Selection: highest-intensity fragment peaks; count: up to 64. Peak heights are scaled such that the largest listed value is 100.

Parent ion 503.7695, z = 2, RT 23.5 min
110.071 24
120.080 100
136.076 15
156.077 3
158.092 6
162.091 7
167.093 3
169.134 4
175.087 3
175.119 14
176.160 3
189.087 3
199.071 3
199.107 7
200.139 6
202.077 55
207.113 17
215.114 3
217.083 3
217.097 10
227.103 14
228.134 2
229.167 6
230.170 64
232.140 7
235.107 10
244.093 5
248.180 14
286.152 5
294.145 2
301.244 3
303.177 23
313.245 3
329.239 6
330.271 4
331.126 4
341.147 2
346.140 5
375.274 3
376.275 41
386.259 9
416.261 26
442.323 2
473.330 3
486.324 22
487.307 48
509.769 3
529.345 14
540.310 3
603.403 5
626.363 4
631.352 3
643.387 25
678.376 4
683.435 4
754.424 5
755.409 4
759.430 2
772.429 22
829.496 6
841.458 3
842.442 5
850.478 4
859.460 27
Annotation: 175.12: y1 | 232.14: y2 | 303.18: y3 | 416.26: y4 | 529.35: y5 | 643.39: y6 | 772.43: y7 | 859.46: y8 | 235.11: b2 | 158.09: y1-NH3 | 215.11: y2-NH3 | 286.15: y3-NH3 | 626.36: y6-NH3 | 754.42: y7-H2O | 755.41: y7-NH3 | 841.46: y8-H2O | 842.44: y8-NH3 | 217.10: b2-H2O | 346.14: b3-H2O | 207.11: a2 | 189.09: internal SE-CO | 199.07: internal SE-H2O | 200.14: internal NL-CO | 217.08: internal SE | 228.13: internal NL | 244.09: internal EN | 331.13: internal SEN | 120.08: F immonium
Best candidate: FSENLLAGR, probability 99%
Calculated monoisotopic mass: 1005.5243 Da; Mass error: +0.1 ppm

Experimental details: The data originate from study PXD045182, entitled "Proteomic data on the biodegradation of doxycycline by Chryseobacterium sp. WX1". Organism(s): Chryseobacterium sp. P567. Experimental condition: strain: WX1; material: cells; time: 24 h; medium: doxycycline degradation medium. Proteins were digested with trypsin. Peptides were fragmented with HCD and the spectra were recorded on Orbitrap Exploris 480.